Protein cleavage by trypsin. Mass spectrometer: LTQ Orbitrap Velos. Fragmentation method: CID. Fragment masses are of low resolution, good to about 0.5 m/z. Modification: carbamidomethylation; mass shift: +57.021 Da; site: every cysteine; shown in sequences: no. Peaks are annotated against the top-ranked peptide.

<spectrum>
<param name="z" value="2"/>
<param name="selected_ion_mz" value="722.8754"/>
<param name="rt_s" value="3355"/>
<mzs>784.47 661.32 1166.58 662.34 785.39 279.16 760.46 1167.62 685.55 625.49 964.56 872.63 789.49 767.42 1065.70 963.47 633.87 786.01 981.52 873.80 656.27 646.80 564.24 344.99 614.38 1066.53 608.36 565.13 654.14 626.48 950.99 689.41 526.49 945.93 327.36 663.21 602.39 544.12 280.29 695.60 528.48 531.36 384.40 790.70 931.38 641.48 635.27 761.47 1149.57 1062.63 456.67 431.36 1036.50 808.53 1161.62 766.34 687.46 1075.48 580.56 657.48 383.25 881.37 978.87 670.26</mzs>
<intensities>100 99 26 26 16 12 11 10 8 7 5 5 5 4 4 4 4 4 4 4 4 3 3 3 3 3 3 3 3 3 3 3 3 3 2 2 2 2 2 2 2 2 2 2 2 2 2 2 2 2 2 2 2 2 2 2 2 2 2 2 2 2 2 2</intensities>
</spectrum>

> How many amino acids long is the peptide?
Peptide length = 12 residues.

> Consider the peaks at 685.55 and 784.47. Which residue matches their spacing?
It works out to 98.92, which fits valine (V) (residue mass 99.07).

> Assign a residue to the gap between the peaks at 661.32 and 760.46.
The interval measures 99.14 and matches valine (V), residue mass 99.07.

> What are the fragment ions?
279.16 → y2 +PY
564.24 → y5 +PST
661.32 → y6 +P
760.46 → y7 +V
685.55 → b5
784.47 → b6 +V
1065.70 → b9 +PPS
1166.58 → b10 +T
767.42 → b6-NH3
1149.57 → b10-NH3
662.34 → y6 M+1
761.47 → y7 M+1
785.39 → b6 M+1
1066.53 → b9 M+1
1167.62 → b10 M+1

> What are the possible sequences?
KIQEWVPPSTPY
How sure: 99%

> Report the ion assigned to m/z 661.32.
Peak at m/z 661.32, assigned y6: the last 6 residues (PPSTPY), charge 1+.

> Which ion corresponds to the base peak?
The identity of the m/z 784.47 peak is b6: the first 6 residues (KIQEWV), charge 1+.

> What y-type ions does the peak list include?
y2, y5, y6 and y7.

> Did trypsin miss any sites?
Missed cleavages: 1; C-terminal to K1.